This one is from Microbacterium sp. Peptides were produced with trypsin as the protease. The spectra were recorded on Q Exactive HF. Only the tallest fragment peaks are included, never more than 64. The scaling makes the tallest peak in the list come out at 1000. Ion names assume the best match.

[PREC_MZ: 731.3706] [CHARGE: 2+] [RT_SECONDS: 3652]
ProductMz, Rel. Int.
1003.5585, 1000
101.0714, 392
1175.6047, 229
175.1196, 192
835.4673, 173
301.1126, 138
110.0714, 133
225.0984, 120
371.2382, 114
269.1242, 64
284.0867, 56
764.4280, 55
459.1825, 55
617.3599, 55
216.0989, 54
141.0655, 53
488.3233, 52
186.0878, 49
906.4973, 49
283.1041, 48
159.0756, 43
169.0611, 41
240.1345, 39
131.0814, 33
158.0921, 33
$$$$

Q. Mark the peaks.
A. 1003.5585 y9 | 101.0714 Imm-Q | 1175.6047 y11 | 175.1196 y1 | 835.4673 y7 | 301.1126 int(QGD) | 371.2382 y3-18 | 269.1242 b3-18 | 764.4280 y6 | 459.1825 b5 | 617.3599 y5 | 216.0989 int(SQ) | 141.0655 b2-18 | 488.3233 y4 | 186.0878 int(QG) | 906.4973 y8 | 159.0756 b2 | 240.1345 int(PAA) | 131.0814 a2 | 158.0921 y1-17

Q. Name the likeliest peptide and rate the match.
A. ASQGDPAAFEVLTR 0.99

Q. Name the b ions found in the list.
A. b2 and b5.

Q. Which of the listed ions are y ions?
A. y1, y4, y5, y6, y7, y8, y9 and y11.

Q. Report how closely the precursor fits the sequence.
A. By calculation the m/z is 731.3703, which means an error of +0.5 ppm.

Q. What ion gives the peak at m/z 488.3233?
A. m/z 488.3233 is identified as y4, representing the last 4 residues (VLTR), charge 1+.